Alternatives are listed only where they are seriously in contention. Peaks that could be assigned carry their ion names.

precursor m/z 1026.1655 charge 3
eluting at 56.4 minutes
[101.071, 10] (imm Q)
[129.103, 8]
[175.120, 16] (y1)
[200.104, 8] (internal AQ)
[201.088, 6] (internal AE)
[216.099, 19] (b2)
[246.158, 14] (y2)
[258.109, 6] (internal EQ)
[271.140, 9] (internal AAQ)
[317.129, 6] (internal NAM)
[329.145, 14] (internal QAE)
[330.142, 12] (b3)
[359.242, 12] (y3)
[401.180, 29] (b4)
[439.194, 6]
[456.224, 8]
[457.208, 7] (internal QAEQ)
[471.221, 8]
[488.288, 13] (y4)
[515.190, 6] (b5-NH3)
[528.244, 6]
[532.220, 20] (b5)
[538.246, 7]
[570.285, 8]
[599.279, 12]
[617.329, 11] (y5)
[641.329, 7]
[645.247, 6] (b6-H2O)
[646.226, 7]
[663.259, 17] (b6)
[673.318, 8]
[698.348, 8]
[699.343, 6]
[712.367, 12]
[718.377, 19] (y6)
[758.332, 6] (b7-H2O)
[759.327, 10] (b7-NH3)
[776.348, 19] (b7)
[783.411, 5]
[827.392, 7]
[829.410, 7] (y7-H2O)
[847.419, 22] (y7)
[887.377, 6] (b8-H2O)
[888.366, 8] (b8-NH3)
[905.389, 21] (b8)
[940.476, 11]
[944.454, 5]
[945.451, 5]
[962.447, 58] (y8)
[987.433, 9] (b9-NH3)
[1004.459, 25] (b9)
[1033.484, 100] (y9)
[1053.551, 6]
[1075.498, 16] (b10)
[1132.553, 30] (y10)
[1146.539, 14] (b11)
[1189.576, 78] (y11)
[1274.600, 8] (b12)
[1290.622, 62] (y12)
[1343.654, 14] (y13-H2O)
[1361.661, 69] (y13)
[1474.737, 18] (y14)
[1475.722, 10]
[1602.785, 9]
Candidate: SQNAMMLEVAAQAEQIATGVADETEELAR
Confidence: firm
Elemental formula: C126H210N36O49S2; Theoretical neutral mass: 3075.4489 Da; Mass error: +8.4 ppm; Share of listed intensity explained: 84%; Bond coverage: 25 of 28; Protein: Methyl-accepting chemotaxis protein (DVU_1884, Q72AV6); Location: 513-541; Species: Nitratidesulfovibrio vulgaris; Measured neutral mass: 3075.475 Da

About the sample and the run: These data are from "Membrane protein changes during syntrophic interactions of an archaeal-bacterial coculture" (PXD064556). Species listed for the study: Nitratidesulfovibrio vulgaris str. Hildenborough and Methanococcus maripaludis S2. Experimental condition: material: whole cells; medium: CCMA medium, anaerobic, 37 °C; time: stationary phase. Enzyme used for proteolysis: trypsin. Which instrument and fragmentation? Orbitrap Exploris 480 and HCD.